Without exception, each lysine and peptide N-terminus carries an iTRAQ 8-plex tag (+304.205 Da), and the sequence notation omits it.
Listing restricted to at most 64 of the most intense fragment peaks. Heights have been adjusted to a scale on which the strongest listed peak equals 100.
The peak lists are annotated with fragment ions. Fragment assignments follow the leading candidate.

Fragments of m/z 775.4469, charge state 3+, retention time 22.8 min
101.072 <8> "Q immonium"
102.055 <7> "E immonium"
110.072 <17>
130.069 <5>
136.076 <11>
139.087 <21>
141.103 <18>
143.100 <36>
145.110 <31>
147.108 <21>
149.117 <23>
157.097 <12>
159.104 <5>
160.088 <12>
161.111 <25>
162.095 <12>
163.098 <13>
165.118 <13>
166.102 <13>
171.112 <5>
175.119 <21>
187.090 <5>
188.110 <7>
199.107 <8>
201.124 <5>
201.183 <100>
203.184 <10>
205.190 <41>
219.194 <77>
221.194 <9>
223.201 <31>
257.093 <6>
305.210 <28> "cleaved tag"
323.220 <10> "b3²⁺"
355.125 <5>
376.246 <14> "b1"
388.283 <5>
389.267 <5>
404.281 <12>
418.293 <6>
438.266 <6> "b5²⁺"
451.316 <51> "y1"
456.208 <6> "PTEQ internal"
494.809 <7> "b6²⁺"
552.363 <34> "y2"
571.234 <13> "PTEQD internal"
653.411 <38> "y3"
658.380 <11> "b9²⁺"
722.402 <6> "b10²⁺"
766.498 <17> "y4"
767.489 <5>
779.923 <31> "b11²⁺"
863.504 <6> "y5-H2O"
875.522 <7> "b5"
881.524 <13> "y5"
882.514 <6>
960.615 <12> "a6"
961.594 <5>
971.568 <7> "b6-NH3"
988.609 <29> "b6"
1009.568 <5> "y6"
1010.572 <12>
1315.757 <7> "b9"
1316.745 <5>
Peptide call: ALRETLPTEQDLTTK
Estimated confidence: very high, 99%
Could also be: none
PTMs: only the fixed ones | Molecular formula: C87[13C]14H174N26[15N]2O33 | Mass error: -0.9 ppm | Matched intensity: 35% | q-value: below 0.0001 | Protein match: Proteasome subunit alpha type (A0A3Q1EZV2) | Species: Acanthochromis polyacanthus | Precursor neutral mass: 2323.319 Da

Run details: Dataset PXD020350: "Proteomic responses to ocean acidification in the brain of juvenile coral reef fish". Sample source (organism): Acanthochromis polyacanthus. Sample conditions: material: whole brain; time: juvenile, 5 weeks old; extract: protein, tryptic peptides, SCX fractionated; mixed channels: control and elevated CO2 (short-term, long-term, inter-generational) for sensitive and tolerant parental phenotypes. Digestion protease: trypsin. Instrument = Q Exactive HF.